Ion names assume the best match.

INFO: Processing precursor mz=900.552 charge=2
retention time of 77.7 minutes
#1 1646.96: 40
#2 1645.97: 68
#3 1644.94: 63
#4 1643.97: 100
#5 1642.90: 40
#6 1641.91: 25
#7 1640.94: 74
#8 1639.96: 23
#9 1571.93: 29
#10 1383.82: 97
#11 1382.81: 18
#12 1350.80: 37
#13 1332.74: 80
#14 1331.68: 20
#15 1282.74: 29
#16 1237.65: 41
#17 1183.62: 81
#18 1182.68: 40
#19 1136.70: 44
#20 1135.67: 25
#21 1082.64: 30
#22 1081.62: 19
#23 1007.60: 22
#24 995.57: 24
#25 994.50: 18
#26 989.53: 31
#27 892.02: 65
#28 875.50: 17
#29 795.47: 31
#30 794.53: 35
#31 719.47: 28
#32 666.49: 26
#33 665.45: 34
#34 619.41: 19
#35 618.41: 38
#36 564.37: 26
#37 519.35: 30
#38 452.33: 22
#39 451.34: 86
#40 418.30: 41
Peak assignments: 451.34 y1+ +K[TMTpro], 564.37 y2+ +I, 665.45 y3+ +T, 794.53 y4+ +E, 994.50 y6+ +SI, 1081.62 y7+ +S, 1182.68 y8+ +T, 1382.81 y10+ +TV, 418.30 b1+ +[TMTpro]-L, 519.35 b2+ +T, 618.41 b3+ +V, 719.47 b4+ +T, 1135.67 b8+, 875.50 b6-H2O+, 1331.68 b10-H2O+, 892.02 precursor-H2O++, 452.33 y1+ iso1, 619.41 b3+ iso1
Peptide: [TMTpro]-LTVTSSIETIK[TMTpro]
Confidence: very high
Mods: a TMTpro tag on the N-terminus and a TMTpro tag on K11; Explained intensity: 36%; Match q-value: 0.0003; Observed mass: 1799.089 Da; Order taken from the database: S6-I7

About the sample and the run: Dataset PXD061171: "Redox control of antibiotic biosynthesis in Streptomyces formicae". Sample species: Streptomyces formicae. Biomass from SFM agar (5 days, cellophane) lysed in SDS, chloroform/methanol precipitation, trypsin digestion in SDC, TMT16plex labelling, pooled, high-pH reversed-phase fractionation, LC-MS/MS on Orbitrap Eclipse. Digested with trypsin. Instrument: Orbitrap Eclipse (fragmentation by CID). Fragments were measured at unit resolution, so match them within 0.5 m/z.